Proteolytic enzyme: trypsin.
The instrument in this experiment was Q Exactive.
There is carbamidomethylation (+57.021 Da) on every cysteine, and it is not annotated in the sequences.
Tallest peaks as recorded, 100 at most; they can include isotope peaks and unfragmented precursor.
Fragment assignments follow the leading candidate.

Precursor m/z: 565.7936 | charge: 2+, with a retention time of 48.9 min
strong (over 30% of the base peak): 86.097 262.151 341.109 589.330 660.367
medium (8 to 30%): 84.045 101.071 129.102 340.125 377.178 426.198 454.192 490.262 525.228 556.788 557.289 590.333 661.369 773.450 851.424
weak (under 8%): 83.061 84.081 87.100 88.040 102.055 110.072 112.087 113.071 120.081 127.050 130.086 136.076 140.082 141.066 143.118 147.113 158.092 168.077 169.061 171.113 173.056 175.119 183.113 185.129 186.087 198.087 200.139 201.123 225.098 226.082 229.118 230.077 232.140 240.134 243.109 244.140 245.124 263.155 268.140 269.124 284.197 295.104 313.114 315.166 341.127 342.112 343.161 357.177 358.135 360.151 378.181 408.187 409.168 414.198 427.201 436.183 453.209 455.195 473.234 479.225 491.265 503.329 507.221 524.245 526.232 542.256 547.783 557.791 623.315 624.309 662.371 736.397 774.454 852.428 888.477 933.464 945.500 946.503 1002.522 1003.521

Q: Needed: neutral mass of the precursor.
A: By the relation M = (m/z − 1.00728) × 2, M is 1129.573 Da.

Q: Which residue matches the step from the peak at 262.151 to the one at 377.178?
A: The residue mass of aspartate (D) is 115.027, which matches the gap of 115.027.

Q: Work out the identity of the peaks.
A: 84.045 immonium Q-NH3 | 86.097 immonium L/I | 87.100 immonium L/I iso1 | 88.040 immonium D | 101.071 a1 | 112.087 immonium R-NH3 | 143.118 internal-AV-CO | 158.092 a2 | 168.077 b2-H2O | 169.061 b2-NH3 | 171.113 internal-AV | 173.056 internal-GD | 175.119 y1 | 185.129 internal-LA | 186.087 b2 | 201.123 internal-DL-CO | 225.098 b3-H2O | 226.082 b3-NH3 | 229.118 internal-DL | 230.077 internal-GGD | 243.109 b3 | 244.140 y2-H2O | 245.124 y2-NH3 | 262.151 y2 | 263.155 y2 iso1 | 284.197 internal-LAV | 340.125 b4-H2O | 341.109 b4-NH3 | 341.127 b4-H2O iso1 | 342.112 b4-NH3 iso1 | 343.161 internal-GGDL | 357.177 internal-GDLA | 358.135 b4 | 360.151 y3-NH3 | 377.178 y3 | 378.181 y3 iso1 | 453.209 b5-H2O | 454.192 b5-NH3 | 455.195 b5-NH3 iso1 | 473.234 y4-NH3 | 490.262 y4 | 491.265 y4 iso1 | 524.245 b6-H2O | 525.228 b6-NH3 | 526.232 b6-NH3 iso1 | 542.256 b6 | 556.788 p-H2O++ | 557.289 p-H2O++ iso1 | 557.791 p-H2O++ iso2 | 589.330 y5 | 590.333 y5 iso1 | 623.315 b7-H2O | 660.367 y6 | 661.369 y6 iso1 | 662.371 y6 iso2 | 736.397 b8-H2O | 773.450 y7 | 774.454 y7 iso1 | 851.424 b9-H2O | 852.428 b9-H2O iso1 | 888.477 y8 | 945.500 y9 | 946.503 y9 iso1 | 1002.522 y10 | 1003.521 y10 iso1

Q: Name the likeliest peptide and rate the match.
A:
1. QGGDLAVIDSR (prob. 0.99)